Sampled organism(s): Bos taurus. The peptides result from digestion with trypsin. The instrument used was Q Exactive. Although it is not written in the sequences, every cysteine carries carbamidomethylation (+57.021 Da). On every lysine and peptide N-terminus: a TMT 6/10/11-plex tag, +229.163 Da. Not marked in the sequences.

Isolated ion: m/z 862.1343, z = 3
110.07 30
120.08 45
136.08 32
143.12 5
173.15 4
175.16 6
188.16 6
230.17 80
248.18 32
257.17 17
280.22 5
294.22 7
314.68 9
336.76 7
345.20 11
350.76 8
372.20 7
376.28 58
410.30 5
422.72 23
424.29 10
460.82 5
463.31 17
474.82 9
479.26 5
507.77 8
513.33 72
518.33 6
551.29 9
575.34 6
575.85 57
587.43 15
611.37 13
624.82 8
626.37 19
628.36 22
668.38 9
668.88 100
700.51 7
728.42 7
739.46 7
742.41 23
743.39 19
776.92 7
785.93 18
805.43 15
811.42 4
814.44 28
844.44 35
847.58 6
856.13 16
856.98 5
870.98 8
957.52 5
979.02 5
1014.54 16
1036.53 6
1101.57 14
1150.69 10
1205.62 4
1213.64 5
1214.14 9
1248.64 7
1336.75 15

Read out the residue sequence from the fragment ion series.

Neutral precursor mass: 2583.381 Da, from m/z 862.1343 at charge 3+.

In the y series, reading runs from the C-terminus and begins at water plus a proton (19.018):
y1 376.28: +357.26 = K(+229.16)
y2 513.33: +137.05 = H
y3 628.36: +115.03 = D
y4 743.39: +115.03 = D
y5 844.44: +101.05 = T
y6 957.52: +113.08 = L/I
y7 1014.54: +57.02 = G
y8 1101.57: +87.03 = S
y9 1248.64: +147.07 = F
From: last y ion; to: whole peptide (MH+); difference: 1335.75 = an unresolved gap

b series from the N-terminal end, starting value H+ (1.007):
b1 587.43: +586.42 = K(+229.16) with the terminal +229.16
b2 700.51: +113.08 = L/I
b3 847.58: +147.07 = F
b? 1150.69: +303.11 = an unresolved gap
b? 1336.75: +186.06 = a gap (could be W, or A + D, or E + G, in either order)

Sequence with mass gaps: KLF<303.11><186.06>FSGLTDDHK. Read L as L or I.

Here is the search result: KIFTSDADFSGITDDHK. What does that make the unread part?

303.11 Da is TSD, whose residues add up to 303.107.
186.06 Da is AD, whose residues add up to 186.064.
The whole peptide comes to 2583.379 Da, against 2583.381 measured.

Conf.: almost certain, 99%
Peak identities:
m/z 110.07: imm. H
m/z 120.08: imm. F
m/z 230.17: intact tag
m/z 257.17: y2 2+
m/z 294.22: b1 2+
m/z 314.68: y3 2+
m/z 350.76: b2 2+
m/z 372.20: y4 2+
m/z 376.28: y1
m/z 422.72: y5 2+
m/z 424.29: b3 2+
m/z 474.82: b4 2+
m/z 479.26: y6 2+
m/z 507.77: y7 2+
m/z 513.33: y2
m/z 518.33: b5 2+
m/z 551.29: y8 2+
m/z 575.85: b6 2+
m/z 587.43: b1
m/z 611.37: b7 2+
m/z 624.82: y9 2+
m/z 628.36: y3
m/z 668.88: b8 2+
m/z 700.51: b2
m/z 742.41: b9 2+
m/z 743.39: y4
m/z 776.92: b10-H2O 2+
m/z 785.93: b10 2+
m/z 805.43: b11-H2O 2+
m/z 814.44: b11 2+
m/z 844.44: y5
m/z 847.58: b3
m/z 856.13: p-H2O 3+
m/z 870.98: b12 2+
m/z 957.52: y6
m/z 979.02: b14 2+
m/z 1014.54: y7
m/z 1036.53: b15 2+
m/z 1101.57: y8
m/z 1150.69: b6
m/z 1248.64: y9
m/z 1336.75: b8